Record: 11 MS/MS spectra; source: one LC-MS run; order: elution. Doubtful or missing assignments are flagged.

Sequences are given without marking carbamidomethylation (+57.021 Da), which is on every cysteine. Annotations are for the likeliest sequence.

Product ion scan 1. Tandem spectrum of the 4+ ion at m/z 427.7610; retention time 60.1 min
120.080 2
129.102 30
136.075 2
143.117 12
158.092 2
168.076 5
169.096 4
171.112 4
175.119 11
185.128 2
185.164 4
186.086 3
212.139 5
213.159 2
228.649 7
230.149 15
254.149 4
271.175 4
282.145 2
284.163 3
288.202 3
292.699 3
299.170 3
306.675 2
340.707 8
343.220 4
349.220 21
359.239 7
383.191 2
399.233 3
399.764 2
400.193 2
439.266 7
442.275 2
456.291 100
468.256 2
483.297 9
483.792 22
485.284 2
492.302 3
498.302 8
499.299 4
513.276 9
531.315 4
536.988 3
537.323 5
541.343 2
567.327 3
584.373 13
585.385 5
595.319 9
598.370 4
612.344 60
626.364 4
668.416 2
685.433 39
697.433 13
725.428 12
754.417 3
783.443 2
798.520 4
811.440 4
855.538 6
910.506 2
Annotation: y1 +R = 175.119 | y2 +I = 288.202 | y3 +A = 359.239 | y4 +P = 456.291 | y4²⁺ = 228.649 | y5²⁺ +K = 292.699 | y6 +T = 685.433 | y6²⁺ = 343.220 | y7 +I = 798.520 | y7²⁺ = 399.764 | y8 +G = 855.538 | y9²⁺ +Q = 492.302 | y13³⁺ = 499.299 | y14³⁺ +L = 536.988 | b2 +VL = 213.159 | b4 +RD(me) = 498.302 | b5 +N = 612.344 | b5²⁺ = 306.675 | b6 +I = 725.428 | b8 +QG = 910.506 | y1-NH3 = 158.092 | y2-NH3 = 271.175 | y4-NH3 = 439.266 | y9-H2O²⁺ = 483.297 | y9-NH3²⁺ = 483.792 | b5-NH3 = 595.319 | a2 = 185.164 | a6 = 697.433 | int(GI-CO) = 143.117 | int(PA) = 169.096 | int(GI) = 171.112 | int(AI) = 185.128 | int(QG) = 186.086 | int(TK-H2O) = 212.139 | int(TK) = 230.149 | int(IQG) = 299.170 | int(LRD(me)) = 399.233 | int(RD(me)N) = 400.193 | int(LRD(me)N) = 513.276 | y14³⁺ iso1 = 537.323
Matches:
1) VLRD(me)NIQGITKPAIR [45%]
2) VLR(me)DNIQGITKPAIR [20%]
3) VLR(me)DNIQGITKPALR [20%]

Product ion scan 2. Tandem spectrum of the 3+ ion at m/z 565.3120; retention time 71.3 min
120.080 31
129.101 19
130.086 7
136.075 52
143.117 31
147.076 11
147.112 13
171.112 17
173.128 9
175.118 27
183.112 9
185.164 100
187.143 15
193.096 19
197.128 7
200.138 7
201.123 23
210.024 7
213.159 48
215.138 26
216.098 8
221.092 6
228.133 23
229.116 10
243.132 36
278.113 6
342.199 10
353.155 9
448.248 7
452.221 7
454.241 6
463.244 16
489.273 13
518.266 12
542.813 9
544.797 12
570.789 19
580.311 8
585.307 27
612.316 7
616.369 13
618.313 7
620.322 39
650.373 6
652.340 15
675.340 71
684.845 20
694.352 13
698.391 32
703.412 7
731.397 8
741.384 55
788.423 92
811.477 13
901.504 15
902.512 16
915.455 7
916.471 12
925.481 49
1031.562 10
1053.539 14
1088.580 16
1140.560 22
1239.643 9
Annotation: y1 +R = 175.118 | y4 +NTV = 489.273 | y5 +E = 618.313 | y6 +G = 675.340 | y7 +I = 788.423 | y8 +H = 925.481 | y8²⁺ = 463.244 | y10 +QS = 1140.560 | y10²⁺ = 570.789 | y11 +V = 1239.643 | y11²⁺ = 620.322 | y12²⁺ +E = 684.845 | y13²⁺ +L = 741.384 | b2 +LV = 213.159 | y8-H2O²⁺ = 454.241 | a2 = 185.164 | int(IG-CO) = 143.117 | int(IG) = 171.112 | int(TV-CO) = 173.128 | int(TV-H2O) = 183.112 | int(VQ-CO) = 200.138 | int(TV) = 201.123 | int(LE-CO) = 215.138 | int(QS) = 216.098 | int(VQ) = 228.133 | int(EV) = 229.116 | int(LE) = 243.132 | int(VLE) = 342.199 | int(QSH) = 353.155 | int(VQSH) = 452.221
Matches:
1) LVLEVQSHIGENTVR [98%]
Molecular formula: C73H124N22O24
Residues the ladder does not order: L1-V2, Q6-S7, N12-V14

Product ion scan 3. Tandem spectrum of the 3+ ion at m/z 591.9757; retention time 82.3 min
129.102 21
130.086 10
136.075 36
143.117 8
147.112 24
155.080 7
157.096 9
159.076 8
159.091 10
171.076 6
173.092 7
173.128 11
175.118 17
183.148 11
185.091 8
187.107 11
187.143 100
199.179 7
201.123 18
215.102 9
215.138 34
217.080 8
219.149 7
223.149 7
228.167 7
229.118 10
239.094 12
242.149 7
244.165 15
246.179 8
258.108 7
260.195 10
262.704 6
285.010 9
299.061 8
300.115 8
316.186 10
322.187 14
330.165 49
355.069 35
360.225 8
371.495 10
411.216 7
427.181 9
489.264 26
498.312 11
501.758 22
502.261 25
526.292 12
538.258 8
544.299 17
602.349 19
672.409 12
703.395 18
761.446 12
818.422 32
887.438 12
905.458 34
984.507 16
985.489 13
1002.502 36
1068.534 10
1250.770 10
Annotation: nothing assigned
Matches: no reliable match

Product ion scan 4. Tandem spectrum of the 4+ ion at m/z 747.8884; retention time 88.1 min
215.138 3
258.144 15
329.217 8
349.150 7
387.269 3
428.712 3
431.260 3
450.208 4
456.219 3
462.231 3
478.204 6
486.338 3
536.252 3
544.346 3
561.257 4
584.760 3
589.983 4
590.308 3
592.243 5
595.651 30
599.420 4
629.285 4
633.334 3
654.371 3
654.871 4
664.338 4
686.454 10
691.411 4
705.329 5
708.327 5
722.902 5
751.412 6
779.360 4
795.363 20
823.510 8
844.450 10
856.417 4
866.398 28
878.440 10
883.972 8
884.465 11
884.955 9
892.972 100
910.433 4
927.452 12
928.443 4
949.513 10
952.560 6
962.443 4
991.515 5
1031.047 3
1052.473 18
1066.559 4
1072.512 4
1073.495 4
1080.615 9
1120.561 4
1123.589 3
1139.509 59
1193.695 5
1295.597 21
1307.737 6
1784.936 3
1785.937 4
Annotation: y3 +LVR = 387.269 | y4 +V = 486.338 | y5 +I = 599.420 | y6 +S = 686.454 | y7 +H = 823.510 | y8 +E = 952.560 | y9 +Q = 1080.615 | y10 +L = 1193.695 | y11 +N = 1307.737 | y11²⁺ = 654.371 | y12²⁺ +H = 722.902 | y13²⁺ +G = 751.412 | y15²⁺ +GE = 844.450 | y16 +P = 1784.936 | y16²⁺ = 892.972 | y16³⁺ = 595.651 | y17²⁺ +I = 949.513 | y18²⁺ +Y = 1031.047 | y19²⁺ +A = 1066.559 | y20²⁺ +N = 1123.589 | b2 +LT = 215.138 | b6 = 629.285 | b8 +IN = 856.417 | b9 +A = 927.452 | y16-H2O²⁺ = 883.972 | y16-NH3²⁺ = 884.465 | b9-NH3 = 910.433 | b10-H2O = 1072.512 | b10-NH3 = 1073.495 | int(NAY) = 349.150 | int(INAY) = 462.231 | int(PGEGH) = 478.204 | int(PGEGHN) = 592.243 | y11²⁺ iso1 = 654.871 | y16 iso1 = 1785.937
Matches:
1) LTNGNEINAYIPGEGHNLQEHSIVLVR selected as M+1 [99%]
Molecular formula: C130H207N39O42
Residues the ladder does not order: L1-T2, N3-E6, G13-E14, L25-R27

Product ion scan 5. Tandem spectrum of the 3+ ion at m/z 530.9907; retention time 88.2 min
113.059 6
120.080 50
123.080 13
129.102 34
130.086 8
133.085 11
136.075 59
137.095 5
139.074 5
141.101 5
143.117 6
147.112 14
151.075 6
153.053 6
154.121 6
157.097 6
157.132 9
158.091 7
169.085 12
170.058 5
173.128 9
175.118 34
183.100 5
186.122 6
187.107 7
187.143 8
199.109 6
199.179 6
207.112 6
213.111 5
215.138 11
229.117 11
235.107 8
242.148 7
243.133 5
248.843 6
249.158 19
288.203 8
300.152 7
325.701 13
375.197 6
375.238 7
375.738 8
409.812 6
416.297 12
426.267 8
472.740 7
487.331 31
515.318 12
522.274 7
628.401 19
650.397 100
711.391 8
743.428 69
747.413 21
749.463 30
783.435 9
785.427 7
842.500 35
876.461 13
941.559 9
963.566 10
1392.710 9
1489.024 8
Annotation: y1 +R = 175.118 | y3 +LK = 416.297 | y4 +A = 487.331 | y5 +Y = 650.397 | y5²⁺ = 325.701 | y6 +V = 749.463 | y6²⁺ = 375.238 | y8 +DV = 963.566 | b5 = 515.318 | b6 +L = 628.401 | b7 +D = 743.428 | b8 +V = 842.500 | b9 +V = 941.559 | y1-NH3 = 158.091 | b4-H2O = 426.267 | b5-H2O²⁺ = 249.158 | int(YA-CO) = 207.112 | int(LD) = 229.117 | int(YA) = 235.107 | int(ALD) = 300.152 | Y immonium = 136.075
Matches:
1) K(me)TVTALDVVYALKR [70%]

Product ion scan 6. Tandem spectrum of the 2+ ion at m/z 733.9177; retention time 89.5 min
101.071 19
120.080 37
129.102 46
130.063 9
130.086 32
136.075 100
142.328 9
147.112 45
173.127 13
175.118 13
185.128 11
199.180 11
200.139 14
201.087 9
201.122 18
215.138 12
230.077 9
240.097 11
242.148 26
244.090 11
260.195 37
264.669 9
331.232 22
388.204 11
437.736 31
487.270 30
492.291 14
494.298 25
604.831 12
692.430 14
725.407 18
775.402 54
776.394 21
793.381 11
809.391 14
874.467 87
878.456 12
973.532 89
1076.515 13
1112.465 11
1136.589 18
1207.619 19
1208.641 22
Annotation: nothing assigned
Matches: no confident match

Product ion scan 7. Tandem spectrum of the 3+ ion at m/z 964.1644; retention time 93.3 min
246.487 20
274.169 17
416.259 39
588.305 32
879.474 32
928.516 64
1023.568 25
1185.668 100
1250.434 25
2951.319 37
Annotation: y4 = 416.259 | y6 +GD = 588.305 | y9 +LQV = 928.516 | y12 +GTV = 1185.668
Matches:
1) EQLTNFESKATLN(deam)EVGTVLQVGDGIAR [25%]
2) EQLTN(deam)FESKATLNEVGTVLQVGDGIAR [25%]
3) EQ(deam)LTNFESKATLNEVGTVLQVGDGIAR [10%]

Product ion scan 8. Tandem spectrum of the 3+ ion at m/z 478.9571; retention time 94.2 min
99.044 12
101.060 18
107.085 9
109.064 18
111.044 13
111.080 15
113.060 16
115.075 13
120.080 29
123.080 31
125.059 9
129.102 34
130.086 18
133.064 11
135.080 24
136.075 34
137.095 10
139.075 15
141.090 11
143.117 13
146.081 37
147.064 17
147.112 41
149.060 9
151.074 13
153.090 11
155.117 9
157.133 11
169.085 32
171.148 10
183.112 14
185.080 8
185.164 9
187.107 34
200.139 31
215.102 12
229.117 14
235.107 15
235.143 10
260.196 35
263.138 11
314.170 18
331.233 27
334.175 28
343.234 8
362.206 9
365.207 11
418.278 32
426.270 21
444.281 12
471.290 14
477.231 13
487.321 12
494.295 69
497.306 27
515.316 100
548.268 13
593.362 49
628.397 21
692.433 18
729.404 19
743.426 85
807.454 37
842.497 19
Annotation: y1 +K = 147.112 | y2 +L = 260.196 | y3 +A = 331.233 | y4 +Y = 494.295 | y5 +V = 593.362 | y6 +V = 692.433 | y7 +D = 807.454 | b3 +K(me)TV = 343.234 | b4 +T = 444.281 | b5 +A = 515.316 | b6 +L = 628.397 | b7 +D = 743.426 | b8 +V = 842.497 | b9²⁺ +V = 471.290 | y1-H2O = 129.102 | y1-NH3 = 130.086 | b4-H2O = 426.270 | b5-H2O = 497.306 | a5 = 487.321 | int(DV-CO) = 187.107 | int(DV) = 215.102 | int(LD) = 229.117 | int(YA) = 235.107 | int(VY-CO) = 235.143 | int(VY) = 263.138 | int(DVV) = 314.170 | int(VYA) = 334.175 | int(VVY) = 362.206 | int(DVVY) = 477.231 | Y immonium = 136.075
Matches:
1) K(me)TVTALDVVYALK [90%]
Molecular formula: C67H115N15O19
Residues the ladder does not order: K1-V3

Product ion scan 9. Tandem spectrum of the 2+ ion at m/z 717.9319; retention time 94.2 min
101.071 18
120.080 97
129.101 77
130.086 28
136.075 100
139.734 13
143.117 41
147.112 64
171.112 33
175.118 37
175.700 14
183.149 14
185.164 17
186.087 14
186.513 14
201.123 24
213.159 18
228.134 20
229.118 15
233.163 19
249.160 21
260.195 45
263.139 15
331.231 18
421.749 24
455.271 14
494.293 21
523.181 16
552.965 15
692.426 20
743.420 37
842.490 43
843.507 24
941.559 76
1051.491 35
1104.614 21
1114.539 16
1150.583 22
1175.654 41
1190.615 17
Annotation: nothing assigned
Matches: unidentified

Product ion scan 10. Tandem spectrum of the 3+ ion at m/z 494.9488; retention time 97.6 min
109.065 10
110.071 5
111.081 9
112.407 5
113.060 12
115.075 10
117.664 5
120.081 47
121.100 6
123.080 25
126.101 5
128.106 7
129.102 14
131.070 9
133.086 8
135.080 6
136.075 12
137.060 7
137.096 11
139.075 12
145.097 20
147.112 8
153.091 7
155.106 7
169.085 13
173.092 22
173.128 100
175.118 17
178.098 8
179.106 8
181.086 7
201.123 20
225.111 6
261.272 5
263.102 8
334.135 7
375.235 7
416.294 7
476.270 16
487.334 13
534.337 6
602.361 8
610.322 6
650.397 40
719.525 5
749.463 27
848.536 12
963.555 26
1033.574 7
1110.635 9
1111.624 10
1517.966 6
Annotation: y1 +R = 175.118 | y3 +LK = 416.294 | y4 +A = 487.334 | y5 +Y = 650.397 | y6 +V = 749.463 | y6²⁺ = 375.235 | y7 +V = 848.536 | y8 +D = 963.555 | b2 +TV = 201.123 | a2 = 173.128 | Y immonium = 136.075
Matches:
1) TVVAM(ox)DVVYALKR selected as M+2 [99%]
Molecular formula: C66H113N17O19S
Residues the ladder does not order: T1-V2, V3-M5, L11-K12

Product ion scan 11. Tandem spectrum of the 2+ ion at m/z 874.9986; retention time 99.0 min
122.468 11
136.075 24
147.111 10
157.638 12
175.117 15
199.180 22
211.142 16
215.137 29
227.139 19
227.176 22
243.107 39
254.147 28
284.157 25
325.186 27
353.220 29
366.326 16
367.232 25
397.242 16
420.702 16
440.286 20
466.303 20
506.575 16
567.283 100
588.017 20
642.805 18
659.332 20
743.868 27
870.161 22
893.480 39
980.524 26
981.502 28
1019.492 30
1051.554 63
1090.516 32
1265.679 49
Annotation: y2 +HS = 243.107 | y5 +PNI = 567.283 | y9 = 893.480 | y10 +S = 980.524 | y11 +A = 1051.554 | y13 +TI = 1265.679 | b2 +LL = 227.176 | b4-H2O = 367.232 | b5-H2O = 466.303 | a2 = 199.180 | int(LP) = 211.142 | int(TI) = 215.137 | int(LPN) = 325.186
Matches:
1) LLGTVTIASGGVLPNIHS [90%]
Molecular formula: C78H133N21O24
Residues the ladder does not order: G3-V5, T6-I7, G10-L13, P14-I16, H17-S18

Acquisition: Conditions of this sample: organism: bacterioplankton community (unclassified bacteria); material: seawater, 0.2-3 µm filter fraction (free-living bacteria); setting: coastal North Sea, 1 m depth, spring phytoplankton bloom; time: sampling day 7; time of day: 9 pm (late); fraction: gel slice 19. Digestion of the proteins employed trypsin. MS2 spectra: HCD, acquired on Q Exactive.